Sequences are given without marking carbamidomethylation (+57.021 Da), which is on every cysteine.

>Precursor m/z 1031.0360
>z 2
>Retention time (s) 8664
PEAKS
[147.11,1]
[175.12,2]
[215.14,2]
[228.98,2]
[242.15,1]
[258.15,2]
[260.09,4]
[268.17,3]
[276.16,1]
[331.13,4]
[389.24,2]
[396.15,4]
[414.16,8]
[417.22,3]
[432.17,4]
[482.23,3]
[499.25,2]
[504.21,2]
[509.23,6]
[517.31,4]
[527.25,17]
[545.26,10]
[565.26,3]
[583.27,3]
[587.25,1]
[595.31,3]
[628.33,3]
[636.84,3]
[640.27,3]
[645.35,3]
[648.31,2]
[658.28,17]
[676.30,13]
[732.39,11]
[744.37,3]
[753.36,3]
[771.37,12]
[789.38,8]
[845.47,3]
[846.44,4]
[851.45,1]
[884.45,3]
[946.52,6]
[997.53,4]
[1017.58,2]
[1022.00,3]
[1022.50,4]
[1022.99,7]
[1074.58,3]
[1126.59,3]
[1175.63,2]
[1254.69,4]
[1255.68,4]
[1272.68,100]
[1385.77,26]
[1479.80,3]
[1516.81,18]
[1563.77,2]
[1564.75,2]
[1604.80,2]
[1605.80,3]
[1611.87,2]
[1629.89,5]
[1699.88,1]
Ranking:
#1 SGDATLMLPTQTISQGAIEK - 99%
Mods: none | Intensity explained: 75% | Bond coverage: 15 of 19 | Protein match: Carbamoyl-phosphate synthase [ammonia], mitochondrial (Cps1, Q8C196) | Neutral mass: 2060.057 Da
Matched peaks:
  147.11 y1
  276.16 y2
  389.24 y3
  645.35 y6
  732.39 y7
  845.47 y8
  946.52 y9
  1074.58 y10
  1175.63 y11
  1272.68 y12
  636.84 y12 2+
  1385.77 y13
  1516.81 y14
  1629.89 y15
  260.09 b3
  331.13 b4
  432.17 b5
  545.26 b6
  676.30 b7
  789.38 b8
  258.15 y2-H2O
  628.33 y6-NH3
  1611.87 y15-H2O
  414.16 b5-H2O
  527.25 b6-H2O
  658.28 b7-H2O
  771.37 b8-H2O
  648.31 a7
  215.14 int(TL)
  242.15 int(GAI)
  417.22 int(ATLM)

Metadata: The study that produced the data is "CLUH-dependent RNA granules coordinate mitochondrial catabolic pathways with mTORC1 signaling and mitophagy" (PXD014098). Organism(s): Mus musculus. The study asks how the mRNA-binding protein CLUH organises mitochondrial metabolism in liver cells in response to nutrients. Label-free proteomics compared primary hepatocytes from liver-specific Cluh knockout mice and wild-type littermates, under basal glucose-rich medium and after 2 h of HBSS starvation. Conditions of this sample: material: primary hepatocytes; genotype: liver-specific Cluh knockout. Enzyme used for proteolysis: trypsin. Acquisition details: instrument Q Exactive, fragmentation HCD.